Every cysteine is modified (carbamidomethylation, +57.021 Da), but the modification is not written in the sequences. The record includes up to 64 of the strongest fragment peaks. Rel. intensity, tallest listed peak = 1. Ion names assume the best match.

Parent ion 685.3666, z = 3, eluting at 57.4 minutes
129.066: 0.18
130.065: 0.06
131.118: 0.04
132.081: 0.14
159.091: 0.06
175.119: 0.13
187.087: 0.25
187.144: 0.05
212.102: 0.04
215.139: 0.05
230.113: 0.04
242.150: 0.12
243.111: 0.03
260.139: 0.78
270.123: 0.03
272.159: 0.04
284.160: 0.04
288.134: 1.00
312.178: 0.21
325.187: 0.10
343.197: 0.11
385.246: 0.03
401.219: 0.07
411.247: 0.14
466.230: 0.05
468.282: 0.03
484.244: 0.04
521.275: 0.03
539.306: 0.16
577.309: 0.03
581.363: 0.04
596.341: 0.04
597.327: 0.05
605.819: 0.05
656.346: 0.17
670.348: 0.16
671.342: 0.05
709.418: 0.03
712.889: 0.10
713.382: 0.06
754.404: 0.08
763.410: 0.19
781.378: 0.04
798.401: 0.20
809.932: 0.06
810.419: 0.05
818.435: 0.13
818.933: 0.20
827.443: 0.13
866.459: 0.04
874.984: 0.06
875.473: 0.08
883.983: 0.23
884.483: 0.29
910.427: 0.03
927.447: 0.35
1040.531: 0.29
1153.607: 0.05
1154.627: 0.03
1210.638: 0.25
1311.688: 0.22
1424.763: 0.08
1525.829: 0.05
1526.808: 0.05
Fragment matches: 288.134: b(2) | 260.139: a(2) | 927.447: y(7) | 884.483: y(15)++ isotope | 1040.531: y(8) | 1210.638: y(10) | 883.983: y(15)++ | 1311.688: y(11) | 312.178: y(2) | 798.401: y(6) | 818.933: y(14)-NH3++ | 763.410: y(13)++ | 656.346: y(11)++ | 670.348: y(5) | 539.306: y(4) | 411.247: y(3) | 827.443: y(14)++ | 175.119: y(1) | 818.435: y(14)-H2O++ | 242.150: int. LQ | 343.197: int. LQT | 325.187: int. LQT-H2O | 712.889: y(12)++ | 754.404: y(13)-H2O++ | 875.473: y(15)-NH3++ | 1424.763: y(12) | 401.219: b(3) | 874.984: y(15)-H2O++ | 159.091: Imm-W | 605.819: y(10)++ | 1153.607: y(9) | 215.139: int. TL | 1525.829: y(13) | 187.144: int. TL-CO | 781.378: y(6)-NH3 | 272.159: int. LTG | 212.102: int. QT-H2O | 230.113: int. QT | 910.427: y(7)-NH3 | 577.309: y(9)++ | 385.246: int. LTGL | 270.123: b(2)-H2O
Best match: TWLQTLTGLLEQMQVHR
Confidence in the match: 0.99
Modifications: none; Organism: Homo sapiens; Order not fixed by the main ion series: T1-W2

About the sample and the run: The material is from Homo sapiens. The data were collected using HCD fragmentation.